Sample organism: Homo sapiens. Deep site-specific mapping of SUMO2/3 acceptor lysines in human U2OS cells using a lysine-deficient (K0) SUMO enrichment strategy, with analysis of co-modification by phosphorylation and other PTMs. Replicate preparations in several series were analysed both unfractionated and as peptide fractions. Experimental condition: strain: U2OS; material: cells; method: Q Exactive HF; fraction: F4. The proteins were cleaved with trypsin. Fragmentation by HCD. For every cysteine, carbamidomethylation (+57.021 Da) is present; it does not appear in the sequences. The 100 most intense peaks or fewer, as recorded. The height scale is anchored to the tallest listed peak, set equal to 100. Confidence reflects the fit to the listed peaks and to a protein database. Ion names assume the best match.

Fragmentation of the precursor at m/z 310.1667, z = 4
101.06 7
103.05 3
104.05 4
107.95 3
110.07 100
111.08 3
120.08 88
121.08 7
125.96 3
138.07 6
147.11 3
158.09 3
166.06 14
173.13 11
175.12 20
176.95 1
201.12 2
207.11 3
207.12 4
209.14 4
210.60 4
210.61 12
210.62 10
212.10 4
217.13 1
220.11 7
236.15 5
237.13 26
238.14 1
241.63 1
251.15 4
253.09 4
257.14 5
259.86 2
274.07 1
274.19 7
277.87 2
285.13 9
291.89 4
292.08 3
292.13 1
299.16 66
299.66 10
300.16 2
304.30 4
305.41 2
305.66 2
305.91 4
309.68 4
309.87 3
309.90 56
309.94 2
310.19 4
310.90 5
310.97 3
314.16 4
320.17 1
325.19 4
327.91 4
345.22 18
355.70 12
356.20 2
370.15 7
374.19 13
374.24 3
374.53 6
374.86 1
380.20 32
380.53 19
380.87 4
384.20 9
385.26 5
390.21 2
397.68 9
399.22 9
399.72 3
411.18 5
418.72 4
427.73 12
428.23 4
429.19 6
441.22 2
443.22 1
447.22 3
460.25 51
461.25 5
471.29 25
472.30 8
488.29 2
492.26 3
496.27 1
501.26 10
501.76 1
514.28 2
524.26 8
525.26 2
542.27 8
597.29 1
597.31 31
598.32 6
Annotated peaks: 175.12 y1, 274.19 y2, 345.22 y3, 460.25 y4, 597.31 y5, 299.16 y5++, 355.70 y6++, 399.22 y7++, 427.73 y8++, 501.26 y9++, 380.20 y10+++, 237.13 b2, 384.20 b3, 441.22 b4, 447.22 b8++, 158.09 y1-NH3, 443.22 y4-NH3, 390.21 y7-H2O++, 418.72 y8-H2O++, 492.26 y9-H2O++, 209.14 a2, 305.66 p-H2O++++, 305.91 p-NH3++++, 173.13 internal SI-CO, 201.12 internal SI, 251.15 internal IH, 253.09 internal HD, 257.14 internal HF-CO, 285.13 internal HF, 292.13 internal FGS, 429.19 internal HFGS, 110.07 Imm-H, 120.08 Imm-F, 111.08 Imm-H 13C, 121.08 Imm-F 13C, 238.14 b2 13C, 299.66 y5++ 13C, 300.16 y5++ 13C2, 356.20 y6++ 13C, 380.53 y10+++ 13C, 380.87 y10+++ 13C2, 399.72 y7++ 13C, 428.23 y8++ 13C, 461.25 y4 13C, 501.76 y9++ 13C, 598.32 y5 13C
What it could be:
1. VHFGSIHDAVR (prob. 99%)
Modified residues: none | Error: +1.1 ppm | Bond coverage: 10 of 10 | Source protein: Ankyrin repeat domain-containing protein 42 (ANKRD42, Q8N9B4) | Protein positions: 25-35 | Taxon: Homo sapiens | Neutral mass: 1236.638 Da